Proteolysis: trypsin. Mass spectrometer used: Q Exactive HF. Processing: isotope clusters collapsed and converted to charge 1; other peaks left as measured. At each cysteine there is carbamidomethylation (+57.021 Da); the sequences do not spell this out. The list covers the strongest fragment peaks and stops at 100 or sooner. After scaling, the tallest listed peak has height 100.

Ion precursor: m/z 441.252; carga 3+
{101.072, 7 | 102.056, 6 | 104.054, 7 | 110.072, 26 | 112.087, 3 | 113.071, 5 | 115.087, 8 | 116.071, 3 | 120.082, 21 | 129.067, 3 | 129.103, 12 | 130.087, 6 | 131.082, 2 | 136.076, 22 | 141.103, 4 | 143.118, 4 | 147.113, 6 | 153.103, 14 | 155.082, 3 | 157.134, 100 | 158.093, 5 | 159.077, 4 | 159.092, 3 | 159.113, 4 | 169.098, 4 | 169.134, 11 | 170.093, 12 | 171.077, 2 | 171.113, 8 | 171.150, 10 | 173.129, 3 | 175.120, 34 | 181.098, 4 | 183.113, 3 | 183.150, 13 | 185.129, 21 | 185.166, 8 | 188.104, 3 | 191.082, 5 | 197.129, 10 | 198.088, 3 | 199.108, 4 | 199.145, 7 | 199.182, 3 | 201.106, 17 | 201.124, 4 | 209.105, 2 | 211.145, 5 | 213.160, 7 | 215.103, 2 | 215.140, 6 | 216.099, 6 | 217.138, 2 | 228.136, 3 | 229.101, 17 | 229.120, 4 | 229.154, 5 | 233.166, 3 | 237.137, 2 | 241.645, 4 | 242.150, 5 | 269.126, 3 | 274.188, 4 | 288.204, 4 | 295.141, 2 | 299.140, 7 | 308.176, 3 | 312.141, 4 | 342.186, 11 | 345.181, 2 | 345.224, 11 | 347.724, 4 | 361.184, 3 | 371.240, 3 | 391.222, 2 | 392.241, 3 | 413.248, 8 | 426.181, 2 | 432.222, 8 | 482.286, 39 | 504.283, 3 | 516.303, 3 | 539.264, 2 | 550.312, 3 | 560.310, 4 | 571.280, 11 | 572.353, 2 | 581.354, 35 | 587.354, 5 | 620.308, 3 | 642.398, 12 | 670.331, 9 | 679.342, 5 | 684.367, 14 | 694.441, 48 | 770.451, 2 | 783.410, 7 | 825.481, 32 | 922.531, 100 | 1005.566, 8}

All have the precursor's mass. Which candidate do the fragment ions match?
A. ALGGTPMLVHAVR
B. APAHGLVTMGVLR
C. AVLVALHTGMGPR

The answer is A, ALGGTPMLVHAVR. Matched b and y ions stand at 13 for A, 3 for B and 2 for C.

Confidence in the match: almost certain, 99%
Explained peaks: imm(M) (104.05) | imm(H) (110.07) | imm(R-NH3) (112.09) | internal GT-CO (131.08) | internal LG-CO (143.12) | a2 (157.13) | y1-NH3 (158.09) | internal GT (159.08) | internal LG (171.11) | y1 (175.12) | internal TP-H2O (181.10) | b2 (185.13) | internal LV-CO (185.17) | internal GGT-H2O (198.09) | internal TP (199.11) | internal PM-CO (201.11) | internal HA (209.11) | internal LV (213.16) | internal GGT (216.10) | internal LGG (228.14) | internal PM (229.10) | internal VH (237.14) | y4^2 (241.65) | b3 (242.15) | y2 (274.19) | internal PML (342.19) | y3 (345.22) | y6^2 (347.72) | y7^2 (413.25) | y4 (482.29) | y11-H2O^2 (560.31) | y5 (581.35) | y6 (694.44) | y7 (825.48) | y8 (922.53) | y9-H2O (1005.57)